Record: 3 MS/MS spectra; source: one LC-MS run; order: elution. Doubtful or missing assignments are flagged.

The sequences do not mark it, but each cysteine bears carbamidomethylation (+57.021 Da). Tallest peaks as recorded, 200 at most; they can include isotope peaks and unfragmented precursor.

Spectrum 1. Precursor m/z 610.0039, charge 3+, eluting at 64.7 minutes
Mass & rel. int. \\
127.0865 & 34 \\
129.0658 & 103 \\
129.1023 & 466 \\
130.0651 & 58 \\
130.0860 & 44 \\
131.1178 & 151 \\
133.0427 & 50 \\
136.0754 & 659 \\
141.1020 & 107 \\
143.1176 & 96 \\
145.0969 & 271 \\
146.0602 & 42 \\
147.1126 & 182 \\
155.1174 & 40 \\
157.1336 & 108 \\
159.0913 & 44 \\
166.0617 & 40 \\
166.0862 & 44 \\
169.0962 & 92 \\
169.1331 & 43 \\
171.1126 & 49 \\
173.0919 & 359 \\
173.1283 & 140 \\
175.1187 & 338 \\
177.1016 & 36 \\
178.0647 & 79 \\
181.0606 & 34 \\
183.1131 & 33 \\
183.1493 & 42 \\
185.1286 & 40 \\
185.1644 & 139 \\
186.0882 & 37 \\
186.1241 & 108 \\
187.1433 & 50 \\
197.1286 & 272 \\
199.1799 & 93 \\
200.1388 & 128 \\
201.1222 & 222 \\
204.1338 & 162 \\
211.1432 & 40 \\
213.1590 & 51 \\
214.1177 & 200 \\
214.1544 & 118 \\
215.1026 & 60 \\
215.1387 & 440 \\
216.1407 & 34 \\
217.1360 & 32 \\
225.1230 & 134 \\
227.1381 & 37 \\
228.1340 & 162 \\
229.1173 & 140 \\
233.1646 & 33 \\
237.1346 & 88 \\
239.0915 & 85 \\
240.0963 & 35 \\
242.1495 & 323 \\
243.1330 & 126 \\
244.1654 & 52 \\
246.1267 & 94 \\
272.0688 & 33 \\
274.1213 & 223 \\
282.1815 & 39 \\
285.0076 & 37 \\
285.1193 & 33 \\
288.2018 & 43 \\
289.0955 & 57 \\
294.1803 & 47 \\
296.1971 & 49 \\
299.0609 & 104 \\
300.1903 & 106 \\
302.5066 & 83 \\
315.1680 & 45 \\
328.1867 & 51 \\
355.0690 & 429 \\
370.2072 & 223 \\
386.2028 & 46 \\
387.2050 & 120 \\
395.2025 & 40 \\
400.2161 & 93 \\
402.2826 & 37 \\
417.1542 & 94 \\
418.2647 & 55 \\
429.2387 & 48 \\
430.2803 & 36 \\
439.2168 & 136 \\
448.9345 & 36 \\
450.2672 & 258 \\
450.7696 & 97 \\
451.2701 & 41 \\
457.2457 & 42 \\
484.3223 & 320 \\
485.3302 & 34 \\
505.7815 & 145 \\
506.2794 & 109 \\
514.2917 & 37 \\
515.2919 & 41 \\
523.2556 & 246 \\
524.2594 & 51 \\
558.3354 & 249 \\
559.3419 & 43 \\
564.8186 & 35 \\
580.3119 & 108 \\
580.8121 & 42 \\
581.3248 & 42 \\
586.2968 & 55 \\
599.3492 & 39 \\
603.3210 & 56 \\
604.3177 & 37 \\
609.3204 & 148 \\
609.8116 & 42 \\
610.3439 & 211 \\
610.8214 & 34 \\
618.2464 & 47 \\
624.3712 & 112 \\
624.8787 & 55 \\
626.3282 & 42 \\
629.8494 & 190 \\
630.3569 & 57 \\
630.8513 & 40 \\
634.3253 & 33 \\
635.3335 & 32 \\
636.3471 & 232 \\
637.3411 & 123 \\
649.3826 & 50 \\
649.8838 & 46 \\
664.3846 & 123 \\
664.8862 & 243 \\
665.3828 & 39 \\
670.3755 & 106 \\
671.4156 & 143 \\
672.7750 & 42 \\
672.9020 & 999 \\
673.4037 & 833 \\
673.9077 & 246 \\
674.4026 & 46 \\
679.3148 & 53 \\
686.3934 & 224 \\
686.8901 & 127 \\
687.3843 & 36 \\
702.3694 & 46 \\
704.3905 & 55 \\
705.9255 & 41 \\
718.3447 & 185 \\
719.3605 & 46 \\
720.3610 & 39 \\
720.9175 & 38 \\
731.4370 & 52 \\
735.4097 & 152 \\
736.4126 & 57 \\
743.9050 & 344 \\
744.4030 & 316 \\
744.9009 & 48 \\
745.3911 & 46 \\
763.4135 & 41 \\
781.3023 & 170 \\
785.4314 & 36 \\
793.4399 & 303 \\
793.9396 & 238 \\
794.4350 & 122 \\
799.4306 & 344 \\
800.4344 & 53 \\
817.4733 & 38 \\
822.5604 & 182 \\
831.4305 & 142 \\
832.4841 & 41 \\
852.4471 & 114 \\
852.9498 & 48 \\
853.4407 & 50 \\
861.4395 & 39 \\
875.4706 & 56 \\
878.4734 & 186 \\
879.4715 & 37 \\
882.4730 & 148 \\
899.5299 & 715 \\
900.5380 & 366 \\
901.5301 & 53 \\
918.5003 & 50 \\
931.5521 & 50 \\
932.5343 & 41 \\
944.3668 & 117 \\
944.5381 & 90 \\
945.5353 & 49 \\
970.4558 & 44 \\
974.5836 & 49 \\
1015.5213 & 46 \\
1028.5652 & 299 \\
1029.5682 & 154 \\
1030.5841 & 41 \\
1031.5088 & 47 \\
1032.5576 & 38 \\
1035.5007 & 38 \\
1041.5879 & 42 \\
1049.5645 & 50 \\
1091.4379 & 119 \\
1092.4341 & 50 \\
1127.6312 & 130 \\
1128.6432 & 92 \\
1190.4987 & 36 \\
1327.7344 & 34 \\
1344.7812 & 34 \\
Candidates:
  CQQLGAKLEQLGALAAR with an M+1 precursor 0.55
Annotation:
- 175.1187: y_1
- 430.2803: y_4
- 558.3354: y_6
- 671.4156: y_7
- 649.3826: y_13^2+
- 705.9255: y_14^2+
- 289.0955: b_2
- 417.1542: b_3
- 272.0688: b_2-NH3
- 626.3282: b_11-H2O^2+
- 133.0427: a_1
- 559.3419: y_6 iso1
- 649.8838: y_13^2+ iso1

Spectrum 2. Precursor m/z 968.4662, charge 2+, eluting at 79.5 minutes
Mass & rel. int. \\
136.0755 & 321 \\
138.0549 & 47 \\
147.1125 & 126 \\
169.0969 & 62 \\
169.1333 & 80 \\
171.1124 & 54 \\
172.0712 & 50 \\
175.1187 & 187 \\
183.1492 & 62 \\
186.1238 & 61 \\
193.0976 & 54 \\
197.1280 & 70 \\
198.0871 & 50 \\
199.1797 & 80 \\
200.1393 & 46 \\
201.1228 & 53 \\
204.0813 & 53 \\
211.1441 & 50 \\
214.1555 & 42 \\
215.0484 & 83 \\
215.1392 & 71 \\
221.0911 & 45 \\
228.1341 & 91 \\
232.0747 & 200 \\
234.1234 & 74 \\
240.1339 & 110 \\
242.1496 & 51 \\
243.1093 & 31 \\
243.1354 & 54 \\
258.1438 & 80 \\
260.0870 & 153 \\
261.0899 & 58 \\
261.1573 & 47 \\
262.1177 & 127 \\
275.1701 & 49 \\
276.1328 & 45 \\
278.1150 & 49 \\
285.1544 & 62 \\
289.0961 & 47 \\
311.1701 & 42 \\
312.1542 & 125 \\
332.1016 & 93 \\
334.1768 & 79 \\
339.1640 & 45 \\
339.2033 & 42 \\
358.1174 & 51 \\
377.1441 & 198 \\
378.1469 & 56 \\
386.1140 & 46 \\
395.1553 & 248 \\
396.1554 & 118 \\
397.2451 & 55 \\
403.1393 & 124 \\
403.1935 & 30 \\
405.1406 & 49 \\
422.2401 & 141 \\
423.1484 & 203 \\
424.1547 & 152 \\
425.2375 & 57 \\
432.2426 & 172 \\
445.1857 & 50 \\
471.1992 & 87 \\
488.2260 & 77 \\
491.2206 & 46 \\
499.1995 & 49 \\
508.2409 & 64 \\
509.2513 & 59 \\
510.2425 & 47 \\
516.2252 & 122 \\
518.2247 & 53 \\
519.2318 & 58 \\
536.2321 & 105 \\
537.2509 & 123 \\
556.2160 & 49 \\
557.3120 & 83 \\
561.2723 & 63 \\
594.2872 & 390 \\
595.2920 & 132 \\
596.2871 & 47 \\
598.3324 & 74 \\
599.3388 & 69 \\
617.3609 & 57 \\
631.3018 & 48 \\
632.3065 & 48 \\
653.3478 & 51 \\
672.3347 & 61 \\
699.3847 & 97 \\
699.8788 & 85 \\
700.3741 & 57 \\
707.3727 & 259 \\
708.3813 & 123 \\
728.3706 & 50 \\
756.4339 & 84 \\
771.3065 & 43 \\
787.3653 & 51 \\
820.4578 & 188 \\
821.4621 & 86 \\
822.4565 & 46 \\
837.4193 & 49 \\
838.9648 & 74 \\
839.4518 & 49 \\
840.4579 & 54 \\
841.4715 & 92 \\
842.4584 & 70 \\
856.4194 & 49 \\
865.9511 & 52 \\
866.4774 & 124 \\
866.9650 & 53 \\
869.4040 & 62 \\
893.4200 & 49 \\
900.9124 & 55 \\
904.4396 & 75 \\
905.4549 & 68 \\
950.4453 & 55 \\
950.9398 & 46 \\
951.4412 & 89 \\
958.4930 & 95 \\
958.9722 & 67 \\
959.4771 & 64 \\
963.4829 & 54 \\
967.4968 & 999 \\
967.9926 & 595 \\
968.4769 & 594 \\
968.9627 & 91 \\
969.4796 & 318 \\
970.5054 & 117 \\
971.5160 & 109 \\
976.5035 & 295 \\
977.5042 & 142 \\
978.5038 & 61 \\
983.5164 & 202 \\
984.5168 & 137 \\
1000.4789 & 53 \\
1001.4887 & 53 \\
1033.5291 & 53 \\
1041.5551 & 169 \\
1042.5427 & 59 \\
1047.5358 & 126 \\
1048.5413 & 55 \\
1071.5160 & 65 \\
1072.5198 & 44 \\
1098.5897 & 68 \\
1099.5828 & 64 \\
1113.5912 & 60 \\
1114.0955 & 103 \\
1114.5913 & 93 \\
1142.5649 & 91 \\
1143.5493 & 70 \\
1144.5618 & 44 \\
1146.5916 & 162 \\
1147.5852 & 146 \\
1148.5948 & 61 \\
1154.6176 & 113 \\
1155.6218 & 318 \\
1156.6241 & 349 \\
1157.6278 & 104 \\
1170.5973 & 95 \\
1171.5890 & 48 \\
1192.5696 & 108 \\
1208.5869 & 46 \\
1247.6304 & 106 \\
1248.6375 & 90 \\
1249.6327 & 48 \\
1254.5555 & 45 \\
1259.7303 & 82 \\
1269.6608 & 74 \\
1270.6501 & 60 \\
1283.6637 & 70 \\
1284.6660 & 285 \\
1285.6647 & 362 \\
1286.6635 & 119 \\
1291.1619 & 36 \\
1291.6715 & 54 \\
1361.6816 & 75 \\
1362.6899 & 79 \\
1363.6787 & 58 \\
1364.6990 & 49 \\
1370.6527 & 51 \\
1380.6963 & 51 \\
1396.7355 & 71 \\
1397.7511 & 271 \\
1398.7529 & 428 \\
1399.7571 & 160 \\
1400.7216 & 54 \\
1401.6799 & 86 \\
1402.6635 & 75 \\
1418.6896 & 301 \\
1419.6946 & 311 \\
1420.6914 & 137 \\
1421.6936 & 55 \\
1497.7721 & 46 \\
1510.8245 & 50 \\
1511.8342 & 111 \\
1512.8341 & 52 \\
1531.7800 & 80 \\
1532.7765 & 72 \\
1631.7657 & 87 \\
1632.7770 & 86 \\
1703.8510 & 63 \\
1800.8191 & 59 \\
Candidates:
  ACGNLGNTYYLLGDFQK with an M+2 precursor 0.99
Formula: C86H128N22O27S; Matched intensity: 25%; Cleavages seen: 14 of 16
Annotation:
- 147.1125: y_1
- 275.1701: y_2
- 422.2401: y_3
- 594.2872: y_5
- 707.3727: y_6
- 820.4578: y_7
- 983.5164: y_8
- 1146.5916: y_9
- 1247.6304: y_10
- 1361.6816: y_11
- 1418.6896: y_12
- 1531.7800: y_13
- 232.0747: b_2
- 289.0961: b_3
- 403.1393: b_4
- 516.2252: b_5
- 258.1438: y_2-NH3
- 672.3347: y_11-H2O^2+
- 1401.6799: y_12-NH3
- 386.1140: b_4-NH3
- 499.1995: b_5-NH3
- 556.2160: b_6-NH3
- 771.3065: b_8-NH3
- 204.0813: a_2
- 488.2260: a_5
- 285.1544: internal-GNL
- 332.1016: internal-CGN
- 445.1857: internal-CGNL
- 136.0755: imm. Y
- 595.2920: y_5 iso1
- 708.3813: y_6 iso1
- 821.4621: y_7 iso1
- 984.5168: y_8 iso1
- 1147.5852: y_9 iso1
- 1148.5948: y_9 iso2
- 1248.6375: y_10 iso1
- 1249.6327: y_10 iso2
- 1362.6899: y_11 iso1
- 1419.6946: y_12 iso1
- 1420.6914: y_12 iso2
- 1421.6936: y_12 iso3
- 1532.7765: y_13 iso1

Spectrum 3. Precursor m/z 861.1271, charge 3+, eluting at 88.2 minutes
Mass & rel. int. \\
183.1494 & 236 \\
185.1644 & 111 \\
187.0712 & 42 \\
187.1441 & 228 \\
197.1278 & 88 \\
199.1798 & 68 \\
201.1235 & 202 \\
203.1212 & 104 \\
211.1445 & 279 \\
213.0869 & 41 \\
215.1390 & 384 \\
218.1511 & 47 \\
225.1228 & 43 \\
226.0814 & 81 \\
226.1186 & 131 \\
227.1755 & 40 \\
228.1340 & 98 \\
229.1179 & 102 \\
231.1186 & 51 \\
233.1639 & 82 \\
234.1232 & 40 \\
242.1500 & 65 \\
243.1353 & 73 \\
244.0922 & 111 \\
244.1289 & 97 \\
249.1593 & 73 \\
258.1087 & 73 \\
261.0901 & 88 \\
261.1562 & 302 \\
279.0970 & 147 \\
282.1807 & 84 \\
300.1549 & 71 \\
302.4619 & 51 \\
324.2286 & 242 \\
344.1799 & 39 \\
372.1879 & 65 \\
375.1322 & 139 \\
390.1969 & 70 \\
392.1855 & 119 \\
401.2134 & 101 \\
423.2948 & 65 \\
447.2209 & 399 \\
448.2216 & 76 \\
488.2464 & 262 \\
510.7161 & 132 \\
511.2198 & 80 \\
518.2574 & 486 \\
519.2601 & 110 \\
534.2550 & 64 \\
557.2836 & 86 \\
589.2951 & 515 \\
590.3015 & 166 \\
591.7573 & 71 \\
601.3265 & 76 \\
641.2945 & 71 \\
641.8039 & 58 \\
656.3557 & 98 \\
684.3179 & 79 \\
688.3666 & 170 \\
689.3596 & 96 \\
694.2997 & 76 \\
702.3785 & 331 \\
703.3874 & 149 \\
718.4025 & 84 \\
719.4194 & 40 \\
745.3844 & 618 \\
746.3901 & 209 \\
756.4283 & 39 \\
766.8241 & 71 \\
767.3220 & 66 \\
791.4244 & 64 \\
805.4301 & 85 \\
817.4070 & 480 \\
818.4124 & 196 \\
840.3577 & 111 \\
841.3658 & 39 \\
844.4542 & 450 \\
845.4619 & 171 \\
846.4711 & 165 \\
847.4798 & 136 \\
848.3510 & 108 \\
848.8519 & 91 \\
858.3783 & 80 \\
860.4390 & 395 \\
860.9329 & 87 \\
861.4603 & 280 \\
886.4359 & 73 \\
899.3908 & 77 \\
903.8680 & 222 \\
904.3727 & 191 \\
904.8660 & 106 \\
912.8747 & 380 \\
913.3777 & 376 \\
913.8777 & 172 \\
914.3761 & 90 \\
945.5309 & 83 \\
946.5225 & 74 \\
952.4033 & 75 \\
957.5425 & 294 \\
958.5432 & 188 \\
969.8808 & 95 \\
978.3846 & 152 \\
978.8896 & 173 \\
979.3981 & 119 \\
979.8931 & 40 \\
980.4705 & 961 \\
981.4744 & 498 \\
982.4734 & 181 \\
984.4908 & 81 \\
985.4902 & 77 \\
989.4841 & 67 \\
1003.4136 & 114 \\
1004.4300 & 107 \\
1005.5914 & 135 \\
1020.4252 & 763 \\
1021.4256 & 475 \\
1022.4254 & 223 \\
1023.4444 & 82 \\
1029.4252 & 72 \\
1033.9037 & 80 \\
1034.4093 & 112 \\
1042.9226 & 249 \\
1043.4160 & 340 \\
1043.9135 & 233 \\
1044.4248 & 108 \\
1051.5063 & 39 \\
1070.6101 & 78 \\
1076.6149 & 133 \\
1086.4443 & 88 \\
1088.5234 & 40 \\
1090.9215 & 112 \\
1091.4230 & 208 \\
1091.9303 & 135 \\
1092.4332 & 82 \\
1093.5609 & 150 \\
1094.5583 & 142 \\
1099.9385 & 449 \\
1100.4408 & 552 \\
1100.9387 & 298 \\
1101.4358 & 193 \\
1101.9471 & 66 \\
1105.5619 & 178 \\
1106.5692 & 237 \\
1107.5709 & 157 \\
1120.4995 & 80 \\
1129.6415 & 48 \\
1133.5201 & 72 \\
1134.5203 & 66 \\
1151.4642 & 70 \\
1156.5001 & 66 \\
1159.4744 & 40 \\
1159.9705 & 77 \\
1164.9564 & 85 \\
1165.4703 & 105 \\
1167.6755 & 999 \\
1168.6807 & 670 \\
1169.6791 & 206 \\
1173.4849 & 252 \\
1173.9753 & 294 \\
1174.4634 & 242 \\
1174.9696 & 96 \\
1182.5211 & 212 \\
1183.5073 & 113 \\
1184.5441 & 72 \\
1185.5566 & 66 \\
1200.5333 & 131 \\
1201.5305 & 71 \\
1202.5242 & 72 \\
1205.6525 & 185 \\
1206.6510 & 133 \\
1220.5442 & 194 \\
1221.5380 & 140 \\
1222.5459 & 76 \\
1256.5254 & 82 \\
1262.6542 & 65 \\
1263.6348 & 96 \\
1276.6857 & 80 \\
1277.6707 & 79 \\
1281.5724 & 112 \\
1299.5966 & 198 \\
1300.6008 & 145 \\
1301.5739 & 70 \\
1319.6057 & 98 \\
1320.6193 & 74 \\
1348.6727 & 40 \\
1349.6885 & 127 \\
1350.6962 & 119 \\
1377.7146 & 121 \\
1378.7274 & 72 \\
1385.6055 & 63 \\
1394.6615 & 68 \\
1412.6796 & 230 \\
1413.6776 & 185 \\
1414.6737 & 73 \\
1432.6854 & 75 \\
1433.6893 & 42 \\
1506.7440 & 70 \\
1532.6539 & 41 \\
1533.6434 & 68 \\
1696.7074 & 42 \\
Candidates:
  VMEDFKDSFTVIPILVGSLSPER with an M+2 precursor 0.99
Formula: C117H187N27O36S; Matched intensity: 24%; Cleavages seen: 13 of 22
Annotation:
- 401.2134: y_3
- 488.2464: y_4
- 601.3265: y_5
- 688.3666: y_6
- 745.3844: y_7
- 844.4542: y_8
- 957.5425: y_9
- 1070.6101: y_10
- 1167.6755: y_11
- 231.1186: b_2
- 952.4033: b_8
- 1200.5333: b_10
- 1299.5966: b_11
- 1412.6796: b_12
- 848.3510: b_7-NH3
- 1182.5211: b_10-H2O
- 1183.5073: b_10-NH3
- 591.7573: b_10-H2O^2+
- 1281.5724: b_11-H2O
- 641.2945: b_11-H2O^2+
- 1394.6615: b_12-H2O
- 203.1212: a_2
- 226.1186: internal-VGS-H2O
- 244.1289: internal-VGS
- 324.2286: internal-IPI
- 423.2948: internal-VIPI
- 746.3901: y_7 iso1
- 845.4619: y_8 iso1
- 846.4711: y_8 iso2
- 847.4798: y_8 iso3
- 958.5432: y_9 iso1
- 1168.6807: y_11 iso1
- 1169.6791: y_11 iso2
- 1201.5305: b_10 iso1
- 1202.5242: b_10 iso2
- 1300.6008: b_11 iso1
- 1413.6776: b_12 iso1
- 1414.6737: b_12 iso2

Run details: The sample material stems from Nasonia vitripennis. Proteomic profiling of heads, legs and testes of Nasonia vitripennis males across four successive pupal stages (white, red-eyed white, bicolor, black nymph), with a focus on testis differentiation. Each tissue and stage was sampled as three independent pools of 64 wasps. The proteins underwent trypsin digestion. Tandem mass spectra were obtained on Q Exactive HF.